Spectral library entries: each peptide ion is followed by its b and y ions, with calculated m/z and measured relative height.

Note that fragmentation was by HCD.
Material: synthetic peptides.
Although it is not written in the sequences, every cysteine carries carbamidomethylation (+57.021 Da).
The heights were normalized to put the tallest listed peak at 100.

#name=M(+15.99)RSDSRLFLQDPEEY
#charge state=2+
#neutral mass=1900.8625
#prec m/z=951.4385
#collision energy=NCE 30
683.333|100.0 b11 2+;506.203|9.8 b4;537.219|9.8 y4;1396.674|7.3 y11;860.902|3.7 b14 2+;796.380|2.4 b13 2+;
625.819|1.2 b10 2+

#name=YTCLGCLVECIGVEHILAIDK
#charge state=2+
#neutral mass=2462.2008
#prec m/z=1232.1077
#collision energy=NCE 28
1496.778|100.0 y13;1094.620|88.0 y10;559.345|57.0 y5;1595.846|54.0 y14;446.261|50.0 y4;1367.735|46.0 y12;
375.224|34.0 y3;809.488|32.0 y7;938.531|32.0 y8;425.149|31.0 b3;868.369|30.0 b7;262.140|28.0 y2;
1708.930|28.0 y15;967.438|27.0 b8;1020.037|27.0 y18 2+;1100.052|25.0 y19 2+;672.429|16.0 y6;538.233|13.0 b4;
1150.576|13.0 y20 2+;1207.704|13.0 y11;595.254|12.0 b5;1159.055|12.0 b20 2+;1925.982|12.0 y17;755.285|11.0 b6;
934.984|11.0 y16 2+;1101.541|10.0 b19 2+;1037.599|9.0 y9;147.113|6.0 y1

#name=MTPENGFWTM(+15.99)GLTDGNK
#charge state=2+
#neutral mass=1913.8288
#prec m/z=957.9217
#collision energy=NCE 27
841.878|100.0 y15 2+;1138.520|17.0 y10;952.440|13.0 y9;1342.610|11.0 y12;318.177|9.0 y3;704.357|8.0 y7;
851.393|8.0 y8;534.252|7.0 y5;1682.748|7.0 y15;1285.588|6.0 y11;1456.653|6.0 y13;892.401|5.0 y16 2+;
233.095|3.0 b2;433.204|3.0 y4;777.324|3.0 b7;147.113|1.0 y1

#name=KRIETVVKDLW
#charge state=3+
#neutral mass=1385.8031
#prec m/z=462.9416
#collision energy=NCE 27
205.097|100.0 y1;660.372|97.6 y5;591.864|92.9 b10 2+;535.322|78.6 b9 2+;561.303|47.6 y4;527.330|33.3 b4;
364.227|28.6 b6 2+;314.692|19.0 b5 2+;826.515|19.0 b7;628.378|16.7 b5;727.446|16.7 b6;330.689|14.3 y5 2+;
477.808|14.3 b8 2+;759.440|14.3 y6;264.169|11.9 b4 2+;629.861|11.9 y10 2+;318.181|9.5 y2;380.224|9.5 y6 2+;
860.488|7.1 y7;413.761|4.8 b7 2+;433.208|2.4 y3

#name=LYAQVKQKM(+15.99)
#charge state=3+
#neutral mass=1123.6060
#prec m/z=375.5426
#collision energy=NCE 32
166.053|100.0 y1;550.302|100.0 y4;649.370|94.4 y5;294.148|72.2 y2;424.737|66.7 y7 2+;422.207|38.9 y3;
777.429|22.2 y6;389.218|16.7 y6 2+;506.268|16.7 y8 2+;848.466|16.7 y7;277.155|11.1 b2;325.189|11.1 y5 2+

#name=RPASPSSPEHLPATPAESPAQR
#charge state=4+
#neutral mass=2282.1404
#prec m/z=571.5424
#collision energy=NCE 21
714.865|100.0 b14 2+;428.220|87.7 y8 2+;471.267|47.4 y4;558.299|36.8 y5;687.342|28.1 y6;664.341|26.3 b13 2+;
798.910|22.8 b16 2+;236.137|19.3 y4 2+;580.296|19.3 b11 2+;279.653|15.8 y5 2+;863.431|15.8 b17 2+;562.788|12.3 y11 2+;
575.957|8.8 b17 3+;758.379|8.8 y7;855.432|8.8 y8;532.943|7.0 b16 3+;563.285|7.0 y16 3+;604.967|7.0 b18 3+;
906.947|5.3 b18 2+;344.175|3.5 y6 2+;374.215|3.5 y3;476.913|3.5 b14 3+;509.263|3.5 b15 3+;523.754|3.5 b10 2+;
478.743|1.8 y9 2+;683.347|1.8 b7;1159.585|1.8 b11

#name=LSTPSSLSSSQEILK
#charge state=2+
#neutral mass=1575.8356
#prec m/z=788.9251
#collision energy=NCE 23
638.343|100.0 y12 2+;688.867|41.0 y13 2+;891.478|24.0 y8;1275.679|24.0 y12;804.446|8.0 y7;1004.562|8.0 y9;
1091.594|8.0 y10;260.197|6.0 y2;717.414|5.0 y6;1178.626|5.0 y11;147.113|4.0 y1;686.372|3.0 b7;
201.123|2.0 b2;302.171|2.0 b3;373.281|2.0 y3;486.256|2.0 b5;502.324|2.0 y4;573.288|2.0 b6;
630.382|2.0 y5;732.383|2.0 y14 2+;1376.727|2.0 y13

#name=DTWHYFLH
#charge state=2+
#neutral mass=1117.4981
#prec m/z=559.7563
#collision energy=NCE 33
156.077|100.0 y1;716.352|26.0 y5;579.293|25.0 y4;358.679|23.0 y5 2+;703.283|21.0 b5;540.220|20.0 b4;
850.352|19.0 b6;269.161|15.0 y2;416.229|12.0 y3;451.719|10.0 y6 2+;963.436|7.0 b7;502.243|6.0 y7 2+;
902.431|5.0 y6;217.082|4.0 b2

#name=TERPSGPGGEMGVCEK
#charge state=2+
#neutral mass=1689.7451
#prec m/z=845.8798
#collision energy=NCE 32
436.186|100.0 y3;1255.574|55.0 b13;387.199|44.0 b3;147.113|33.0 y1;968.443|29.0 b10;1099.484|28.0 b11;
1156.505|26.0 b12;276.155|25.0 y2;592.276|24.0 y5;1415.604|22.0 b14;723.316|19.0 y6;571.283|18.0 b5;
730.835|18.0 y14 2+;1544.647|17.0 b15;839.401|16.0 b9;628.290|14.0 b13 2+

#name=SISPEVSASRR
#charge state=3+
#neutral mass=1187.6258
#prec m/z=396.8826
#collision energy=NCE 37
175.119|100.0 y1;451.246|87.0 y8 2+;494.762|86.0 y9 2+;201.123|46.0 b2;338.198|46.0 y6 2+;402.720|39.0 y7 2+;
576.321|35.0 y5;675.390|19.0 y6;804.432|15.0 y7;489.289|11.0 y4;288.664|10.0 y5 2+;385.208|8.0 b4;
418.252|6.0 y3;288.155|5.0 b3;331.220|2.0 y2;771.388|2.0 b8

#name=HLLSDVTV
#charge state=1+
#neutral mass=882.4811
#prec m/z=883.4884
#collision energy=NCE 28
665.362|100.0 b6;251.150|91.0 b2;566.293|62.0 b5;364.234|38.0 b3;766.409|32.0 b7;451.266|15.0 b4;
633.345|12.0 y6

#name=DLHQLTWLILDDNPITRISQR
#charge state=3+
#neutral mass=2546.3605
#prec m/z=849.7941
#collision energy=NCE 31
542.815|100.0 y9 2+;366.177|68.0 b3;1027.573|59.0 y17 2+;971.031|57.0 y16 2+;600.328|51.0 y10 2+;1091.603|48.0 y18 2+;
494.236|44.0 b4;920.507|28.0 y15 2+;827.468|22.0 y14 2+;770.926|20.0 y13 2+;175.119|16.0 y1;607.320|15.0 b5;
714.384|11.0 y12 2+;485.793|7.0 y8 2+;657.842|7.0 y11 2+;390.210|6.0 y3;708.367|6.0 b6;1084.622|6.0 y9;
503.294|5.0 y4;1160.132|4.0 y19 2+;894.447|3.0 b7;1007.531|3.0 b8;1199.649|3.0 y10;303.178|2.0 y2;
970.579|2.0 y8;1120.615|2.0 b9;229.118|1.0 b2